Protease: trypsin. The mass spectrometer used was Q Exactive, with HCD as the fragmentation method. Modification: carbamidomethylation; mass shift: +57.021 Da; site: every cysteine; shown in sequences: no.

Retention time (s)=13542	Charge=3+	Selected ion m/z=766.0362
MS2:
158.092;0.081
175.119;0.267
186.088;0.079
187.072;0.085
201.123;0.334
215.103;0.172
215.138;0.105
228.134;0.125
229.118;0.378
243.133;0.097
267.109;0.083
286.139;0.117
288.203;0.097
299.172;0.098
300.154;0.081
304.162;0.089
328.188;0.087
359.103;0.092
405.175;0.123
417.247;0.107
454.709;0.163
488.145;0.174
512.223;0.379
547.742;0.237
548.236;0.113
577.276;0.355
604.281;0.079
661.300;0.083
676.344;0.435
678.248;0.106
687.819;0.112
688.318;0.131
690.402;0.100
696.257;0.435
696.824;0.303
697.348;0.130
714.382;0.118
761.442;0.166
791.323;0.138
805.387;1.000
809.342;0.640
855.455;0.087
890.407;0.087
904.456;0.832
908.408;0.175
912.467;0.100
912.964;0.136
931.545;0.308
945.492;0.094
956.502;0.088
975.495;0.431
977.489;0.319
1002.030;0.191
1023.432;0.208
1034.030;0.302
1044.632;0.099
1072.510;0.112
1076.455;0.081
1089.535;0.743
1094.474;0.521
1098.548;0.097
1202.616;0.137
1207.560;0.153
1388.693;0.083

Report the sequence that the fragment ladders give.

The precursor is at m/z 766.0362, its charge is 3+, and its neutral mass is 2295.087 Da.

y series read C-terminus first; origin at water plus a proton (19.018):
y1 175.119: +156.101 = R
y2 304.162: +129.043 = E
y3 417.247: +113.085 = L/I
y4 577.276: +160.029 = C(+57.02)
y5 676.344: +99.068 = V
y6 805.387: +129.043 = E
y7 904.456: +99.069 = V
y8 975.495: +71.039 = A
y9 1089.535: +114.040 = N
y10 1202.616: +113.081 = L/I
y? 1388.693: +186.077 = tentatively W, or A + D, or E + G, order unknown
Intact peptide (MH+) less the final y ion: 907.40 = a gap, not read here

b ladder as read from the N-terminus, with a proton (1.007) as the base:
b2 267.109: +266.102 = tentatively E + H, order unknown
b? 696.257: +429.148 = a gap, not read here
b? 809.342: +113.085 = L/I
b? 908.408: +99.066 = V
b? 1023.432: +115.024 = D
b? 1094.474: +71.042 = A
b? 1207.560: +113.086 = L/I

Reading, N- to C-terminus: <gap 266.102><gap 429.148>LVDALNAVEVCLER (unresolved stretches are given as masses). L = Leu or Ile.

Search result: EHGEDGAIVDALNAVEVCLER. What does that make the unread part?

EH weighs 266.102, for the gap of 266.102.
GEDGA weighs 429.150, for the gap of 429.148.
Peptide mass: 2295.080 Da (calculated).

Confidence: 0.99
Interpreted peaks: 158.092 -> y1-NH3+, 175.119 -> y1+, 186.088 -> int. NA, 187.072 -> int. GE, 201.123 -> int. VE-CO, 215.103 -> int. VD, 215.138 -> int. LE-CO, 228.134 -> int. LN, 229.118 -> int. VE, 243.133 -> int. LE, 267.109 -> b2+, 286.139 -> int. VDA, 299.172 -> int. ALN, 300.154 -> int. DAL, 304.162 -> y2+, 328.188 -> int. IVD, 405.175 -> b8++, 417.247 -> y3+, 454.709 -> b9++, 512.223 -> b10++, 547.742 -> b11++, 577.276 -> y4+, 604.281 -> b12++, 661.300 -> b13++, 676.344 -> y5+, 678.248 -> b7-H2O+, 687.819 -> b14-H2O++, 688.318 -> b14-H2O++ M+1, 696.257 -> b7+, 696.824 -> b14++, 805.387 -> y6+, 809.342 -> b8+, 890.407 -> b9-H2O+, 904.456 -> y7+, 908.408 -> b9+, 975.495 -> y8+, 1023.432 -> b10+, 1072.510 -> y9-NH3+, 1076.455 -> b11-H2O+, 1089.535 -> y9+, 1094.474 -> b11+, 1202.616 -> y10+, 1207.560 -> b12+, 1388.693 -> y12+